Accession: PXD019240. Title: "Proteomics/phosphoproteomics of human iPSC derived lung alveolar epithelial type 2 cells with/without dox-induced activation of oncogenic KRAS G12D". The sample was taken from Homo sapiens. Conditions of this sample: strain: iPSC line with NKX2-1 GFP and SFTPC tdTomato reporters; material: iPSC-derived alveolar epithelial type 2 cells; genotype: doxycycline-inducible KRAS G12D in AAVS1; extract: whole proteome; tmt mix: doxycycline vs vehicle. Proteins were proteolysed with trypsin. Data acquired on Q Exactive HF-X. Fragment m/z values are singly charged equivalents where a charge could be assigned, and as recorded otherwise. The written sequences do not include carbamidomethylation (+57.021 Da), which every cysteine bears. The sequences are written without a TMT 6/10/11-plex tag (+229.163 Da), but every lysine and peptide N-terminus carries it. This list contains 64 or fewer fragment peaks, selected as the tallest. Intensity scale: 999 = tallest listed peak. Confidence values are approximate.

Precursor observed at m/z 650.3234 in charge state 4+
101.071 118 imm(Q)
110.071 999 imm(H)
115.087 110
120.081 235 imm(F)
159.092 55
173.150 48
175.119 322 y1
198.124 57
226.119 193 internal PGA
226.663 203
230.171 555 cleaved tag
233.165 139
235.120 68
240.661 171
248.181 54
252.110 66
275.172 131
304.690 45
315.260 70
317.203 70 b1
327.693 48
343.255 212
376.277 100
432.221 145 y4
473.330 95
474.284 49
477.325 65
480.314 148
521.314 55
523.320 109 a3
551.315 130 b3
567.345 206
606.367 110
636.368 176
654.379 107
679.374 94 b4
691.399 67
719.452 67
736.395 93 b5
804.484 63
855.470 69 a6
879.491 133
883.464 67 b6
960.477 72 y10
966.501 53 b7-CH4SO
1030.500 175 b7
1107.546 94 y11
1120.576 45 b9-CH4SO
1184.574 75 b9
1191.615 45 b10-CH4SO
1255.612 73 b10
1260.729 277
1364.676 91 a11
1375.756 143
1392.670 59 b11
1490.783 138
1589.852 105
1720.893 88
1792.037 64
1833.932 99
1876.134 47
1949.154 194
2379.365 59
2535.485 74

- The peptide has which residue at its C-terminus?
  Arginine [R].

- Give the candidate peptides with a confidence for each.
  SPHQGFM(+15.99)PGAHVFSGGVLDAADR
Chance of being right: 99%

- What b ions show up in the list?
  b1, b3, b4, b5, b6, b7, b9, b10 and b11.

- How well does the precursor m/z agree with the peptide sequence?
  The calculated m/z is 650.3235, so the error is -0.1 ppm.

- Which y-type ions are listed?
  y1, y4, y10 and y11.